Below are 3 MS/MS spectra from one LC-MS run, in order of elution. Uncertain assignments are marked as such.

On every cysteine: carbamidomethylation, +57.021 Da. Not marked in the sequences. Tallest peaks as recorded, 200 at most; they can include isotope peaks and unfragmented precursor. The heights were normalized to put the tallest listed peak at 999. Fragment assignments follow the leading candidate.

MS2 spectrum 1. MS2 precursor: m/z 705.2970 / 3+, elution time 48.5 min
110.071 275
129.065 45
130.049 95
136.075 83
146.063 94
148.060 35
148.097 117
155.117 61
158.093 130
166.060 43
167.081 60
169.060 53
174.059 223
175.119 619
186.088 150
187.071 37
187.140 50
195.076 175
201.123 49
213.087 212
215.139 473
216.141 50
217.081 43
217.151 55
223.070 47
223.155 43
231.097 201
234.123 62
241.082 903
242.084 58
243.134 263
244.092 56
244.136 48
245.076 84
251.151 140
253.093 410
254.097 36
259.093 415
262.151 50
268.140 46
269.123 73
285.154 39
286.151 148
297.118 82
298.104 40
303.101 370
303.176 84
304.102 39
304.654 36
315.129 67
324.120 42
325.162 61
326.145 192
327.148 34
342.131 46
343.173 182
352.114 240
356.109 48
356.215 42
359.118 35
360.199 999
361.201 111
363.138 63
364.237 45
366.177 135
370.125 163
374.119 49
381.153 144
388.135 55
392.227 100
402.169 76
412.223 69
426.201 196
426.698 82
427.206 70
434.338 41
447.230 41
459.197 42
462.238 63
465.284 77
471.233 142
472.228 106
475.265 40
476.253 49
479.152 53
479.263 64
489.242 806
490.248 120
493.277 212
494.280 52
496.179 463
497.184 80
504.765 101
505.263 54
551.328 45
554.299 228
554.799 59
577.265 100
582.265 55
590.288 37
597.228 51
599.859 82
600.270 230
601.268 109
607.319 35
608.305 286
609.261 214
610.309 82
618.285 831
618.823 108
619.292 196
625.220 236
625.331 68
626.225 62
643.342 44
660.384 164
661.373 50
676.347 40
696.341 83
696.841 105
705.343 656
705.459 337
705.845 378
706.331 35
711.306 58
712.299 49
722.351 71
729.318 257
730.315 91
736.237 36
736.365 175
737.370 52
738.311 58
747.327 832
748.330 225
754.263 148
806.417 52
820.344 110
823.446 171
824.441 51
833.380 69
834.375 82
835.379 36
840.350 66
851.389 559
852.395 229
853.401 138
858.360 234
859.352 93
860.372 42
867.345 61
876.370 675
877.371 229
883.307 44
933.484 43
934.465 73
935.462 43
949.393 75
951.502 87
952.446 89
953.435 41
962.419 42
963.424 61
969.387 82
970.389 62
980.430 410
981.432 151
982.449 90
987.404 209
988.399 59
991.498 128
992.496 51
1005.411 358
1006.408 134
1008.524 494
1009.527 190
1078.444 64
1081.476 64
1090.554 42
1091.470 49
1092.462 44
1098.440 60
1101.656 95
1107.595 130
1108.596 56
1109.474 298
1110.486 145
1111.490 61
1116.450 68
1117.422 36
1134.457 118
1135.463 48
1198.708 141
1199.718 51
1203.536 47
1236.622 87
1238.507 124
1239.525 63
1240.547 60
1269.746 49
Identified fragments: no assignments
Suggested sequence: unknown

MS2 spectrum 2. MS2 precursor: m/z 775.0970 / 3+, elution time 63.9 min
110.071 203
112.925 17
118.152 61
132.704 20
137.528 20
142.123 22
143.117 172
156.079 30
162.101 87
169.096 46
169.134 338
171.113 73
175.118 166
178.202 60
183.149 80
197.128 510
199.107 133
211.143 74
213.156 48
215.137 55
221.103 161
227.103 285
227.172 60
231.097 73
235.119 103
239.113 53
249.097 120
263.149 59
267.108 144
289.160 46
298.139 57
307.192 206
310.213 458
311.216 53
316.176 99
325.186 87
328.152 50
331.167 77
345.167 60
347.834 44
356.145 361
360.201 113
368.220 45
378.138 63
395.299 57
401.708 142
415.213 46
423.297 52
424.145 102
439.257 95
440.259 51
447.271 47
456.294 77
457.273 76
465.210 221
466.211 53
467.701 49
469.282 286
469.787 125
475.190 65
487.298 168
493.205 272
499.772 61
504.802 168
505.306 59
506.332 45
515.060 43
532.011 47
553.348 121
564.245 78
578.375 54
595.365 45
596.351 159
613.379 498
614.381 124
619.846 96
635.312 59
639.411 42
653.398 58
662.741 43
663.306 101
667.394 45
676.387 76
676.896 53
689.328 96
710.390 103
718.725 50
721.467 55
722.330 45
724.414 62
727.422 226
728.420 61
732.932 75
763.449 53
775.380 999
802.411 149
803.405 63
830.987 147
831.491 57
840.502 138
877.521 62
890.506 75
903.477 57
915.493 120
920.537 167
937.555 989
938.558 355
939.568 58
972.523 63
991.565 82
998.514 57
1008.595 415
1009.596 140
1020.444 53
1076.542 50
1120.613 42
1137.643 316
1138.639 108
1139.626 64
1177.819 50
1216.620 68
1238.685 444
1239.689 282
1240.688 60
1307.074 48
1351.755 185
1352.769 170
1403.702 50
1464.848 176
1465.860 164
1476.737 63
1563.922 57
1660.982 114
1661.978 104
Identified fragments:
mz,ion
110.071,immonium H
143.117,a2
169.096,internal AP
169.134,internal PV-CO
171.113,b2
175.118,y1
183.149,internal PL-CO
197.128,internal PV
199.107,internal PE-CO
211.143,internal PL
215.137,internal LT
227.103,internal PE
231.097,internal TE
235.119,internal HP
239.113,internal EH-CO
249.097,internal EH-H2O
267.108,internal EH
289.160,y2
298.139,internal APE
307.192,y5++
310.213,internal PVL
311.216,internal PVL iso1
325.186,internal PLN
356.145,internal PEE
360.201,y3
423.297,internal PVLL
447.271,internal HPVL
469.282,y8++
469.787,y8++ iso1
493.205,internal PEEH
504.802,y9++
505.306,y9++ iso1
596.351,y5-NH3
613.379,y5
614.381,y5 iso1
619.846,y11++
635.312,a6
663.306,b6
667.394,y12-H2O++
676.387,y12++
689.328,internal PEEHPV
710.390,y6-NH3
724.414,y13-NH3++
727.422,y6
728.420,y6 iso1
732.932,y13++
830.987,y15++
831.491,y15++ iso1
840.502,y7
890.506,y16-H2O++
920.537,y8-NH3
937.555,y8
938.558,y8 iso1
939.568,y8 iso2
972.523,b9
991.565,y9-NH3
1008.595,y9
1009.596,y9 iso1
1120.613,y10-NH3
1137.643,y10
1138.639,y10 iso1
1238.685,y11
1239.689,y11 iso1
1240.688,y11 iso2
1351.755,y12
1352.769,y12 iso1
1464.848,y13
1465.860,y13 iso1
1563.922,y14
1660.982,y15
1661.978,y15 iso1
Suggested sequence: VAPEEHPVLLTEAPLNPK(+28.03)ANR
Confidence in the match: 0.90
Other candidates: none
Mass error: -0.2 ppm

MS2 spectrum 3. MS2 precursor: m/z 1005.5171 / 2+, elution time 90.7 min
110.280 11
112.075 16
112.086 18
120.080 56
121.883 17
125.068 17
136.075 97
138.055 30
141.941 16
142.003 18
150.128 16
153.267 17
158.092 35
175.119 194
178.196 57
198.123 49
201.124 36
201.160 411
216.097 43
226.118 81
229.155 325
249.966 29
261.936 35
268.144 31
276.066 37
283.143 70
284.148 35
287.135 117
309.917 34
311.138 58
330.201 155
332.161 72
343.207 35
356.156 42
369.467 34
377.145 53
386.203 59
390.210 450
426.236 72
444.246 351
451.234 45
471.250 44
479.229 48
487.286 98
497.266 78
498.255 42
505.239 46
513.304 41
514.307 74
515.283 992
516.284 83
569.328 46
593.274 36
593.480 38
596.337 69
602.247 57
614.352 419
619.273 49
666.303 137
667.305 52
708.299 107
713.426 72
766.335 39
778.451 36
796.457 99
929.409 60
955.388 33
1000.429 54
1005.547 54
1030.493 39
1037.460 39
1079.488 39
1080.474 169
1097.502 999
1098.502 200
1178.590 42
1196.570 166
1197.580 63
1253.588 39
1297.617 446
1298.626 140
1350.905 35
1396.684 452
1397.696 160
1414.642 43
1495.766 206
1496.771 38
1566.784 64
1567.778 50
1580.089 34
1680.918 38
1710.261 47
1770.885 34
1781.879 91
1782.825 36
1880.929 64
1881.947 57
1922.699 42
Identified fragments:
mz,ion
112.086,immonium R-NH3
120.080,immonium F
136.075,immonium Y
158.092,y1-NH3
175.119,y1
201.124,internal VT
201.160,a2
216.097,internal TN
229.155,b2
283.143,internal YF-CO
287.135,internal TNA
311.138,internal YF
330.201,b3
332.161,internal PAY
377.145,internal FND
386.203,internal VTNA
390.210,y3
426.236,b4-H2O
444.246,b4
479.229,internal PAYF
487.286,a5
497.266,b5-H2O
498.255,b5-NH3
505.239,y4
515.283,b5
516.284,b5 iso1
593.274,internal PAYFN
596.337,b6-H2O
602.247,y5-NH3
614.352,b6
619.273,y5
708.299,internal PAYFND
713.426,b7
796.457,b8-H2O
929.409,y7
1079.488,y9-H2O
1080.474,y9-NH3
1097.502,y9
1098.502,y9 iso1
1196.570,y10
1197.580,y10 iso1
1297.617,y11
1298.626,y11 iso1
1396.684,y12
1397.696,y12 iso1
1495.766,y13
1496.771,y13 iso1
1566.784,y14
1567.778,y14 iso1
1781.879,y16
1880.929,y17
1881.947,y17 iso1
Suggested sequence: (+28.03)-TVTNAVVTVPAYFNDSQR
Confidence in the match: 0.90
Other candidates: none
Mass error: -1.1 ppm | Source protein: Heat shock cognate 71 kDa protein (Hspa8, P63017)

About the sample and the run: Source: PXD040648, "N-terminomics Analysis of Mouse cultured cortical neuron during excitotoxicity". Derived from Mus musculus. The study asks which neuronal proteins are proteolytically processed during glutamate-induced excitotoxicity, using N-terminomics (TAILS) on cultured mouse cortical neurons. Untreated neurons and neurons treated with 100 µM glutamate, with or without 20 µM calpeptin, for 30 or 240 min were differentially dimethyl-labelled and combined 1:1, in three biological replicates. These runs appear to be fractions of a calpeptin plus glutamate, 240 min, replicate 3 mix. Sample details: strain: C57BL/6; material: primary cortical neurons (embryonic, 7 days in vitro); medium: neurobasal medium with B27; extract: N-terminal peptide enrichment (TAILS); fraction: fraction 1. Cleavage enzyme: trypsin. Fragmentation: HCD; instrument: LTQ Orbitrap.